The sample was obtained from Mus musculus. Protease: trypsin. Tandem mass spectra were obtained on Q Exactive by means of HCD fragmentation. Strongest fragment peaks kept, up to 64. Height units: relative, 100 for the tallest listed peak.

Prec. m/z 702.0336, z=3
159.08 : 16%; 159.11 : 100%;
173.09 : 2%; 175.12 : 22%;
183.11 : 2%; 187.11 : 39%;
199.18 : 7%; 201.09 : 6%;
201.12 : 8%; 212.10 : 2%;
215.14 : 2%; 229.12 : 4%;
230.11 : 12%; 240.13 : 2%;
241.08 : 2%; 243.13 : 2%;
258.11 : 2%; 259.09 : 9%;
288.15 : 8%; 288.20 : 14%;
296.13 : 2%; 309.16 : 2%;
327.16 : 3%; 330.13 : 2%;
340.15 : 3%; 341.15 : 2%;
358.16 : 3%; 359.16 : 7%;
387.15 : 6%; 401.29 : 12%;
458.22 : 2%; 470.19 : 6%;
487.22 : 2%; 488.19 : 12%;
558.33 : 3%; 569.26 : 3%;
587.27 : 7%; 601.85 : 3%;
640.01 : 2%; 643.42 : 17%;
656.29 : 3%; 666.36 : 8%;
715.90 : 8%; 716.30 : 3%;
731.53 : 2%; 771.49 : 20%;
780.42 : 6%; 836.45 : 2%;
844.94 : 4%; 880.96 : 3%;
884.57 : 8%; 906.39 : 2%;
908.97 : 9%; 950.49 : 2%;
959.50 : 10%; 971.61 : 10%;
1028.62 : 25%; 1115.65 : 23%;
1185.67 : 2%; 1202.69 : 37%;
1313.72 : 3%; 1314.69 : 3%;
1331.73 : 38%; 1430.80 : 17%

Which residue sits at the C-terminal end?
Arginine (R)

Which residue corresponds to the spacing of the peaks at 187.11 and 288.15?
Here the gap is 101.04, a match for threonine (T) with its residue mass of 101.05.

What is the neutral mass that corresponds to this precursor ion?
2103.079 Da, obtained as 3 × (m/z − 1.00728).

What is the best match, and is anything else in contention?
#1 SVTGAEEVESSGSLQK(gg)LIR | 99%

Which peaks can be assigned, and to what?
| m/z | ion |
|---|---|
| 159.11 | a2 |
| 187.11 | b2 |
| 1331.73 | y11 |
| 1202.69 | y10 |
| 1028.62 | y8 |
| 1115.65 | y9 |
| 175.12 | y1 |
| 771.49 | y5 |
| 643.42 | y4 |
| 1430.80 | y12 |
| 159.08 | internal TG |
| 288.20 | y2 |
| 401.29 | y3 |
| 230.11 | internal TGA |
| 971.61 | y7 |
| 959.50 | y17 2+ |
| 259.09 | internal EE |
| 908.97 | y16 2+ |
| 884.57 | y6 |
| 201.12 | internal VT |
| 715.90 | y12 2+ |
| 666.36 | y11 2+ |
| 288.15 | b3 |
| 359.16 | internal TGAE |
| 387.15 | internal GAEE |
| 201.09 | internal AE |
| 780.42 | y13 2+ |
| 229.12 | internal EV |
| 844.94 | y14 2+ |
| 327.16 | b4-H2O |
| 656.29 | b7-H2O |
| 340.15 | internal EEV-H2O |
| 358.16 | internal EEV |
| 601.85 | y10 2+ |
| 1313.72 | y11-H2O |
| 558.33 | y9 2+ |
| 1314.69 | y11-NH3 |
| 330.13 | internal AEE |
| 950.49 | y17-H2O 2+ |
| 1185.67 | y10-NH3 |
| 258.11 | internal GAE |
| 212.10 | internal TGA-H2O |
| 183.11 | internal VT-H2O |
| 241.08 | internal EE-H2O |
| 173.09 | internal AE-CO |

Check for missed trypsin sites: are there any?
There are none.

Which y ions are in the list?
y1, y2, y3, y4, y5, y6, y7, y8, y9, y10, y11, y12, y13, y14, y16 and y17.

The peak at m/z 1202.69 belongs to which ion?
That's y10 at m/z 1202.69, in other words the last 10 residues (SSGSLQKLIR), charge 1+.

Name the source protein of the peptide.
Calpain-2 catalytic subunit (Capn2, O08529), residues 265 to 283 (shared; other genes: 1).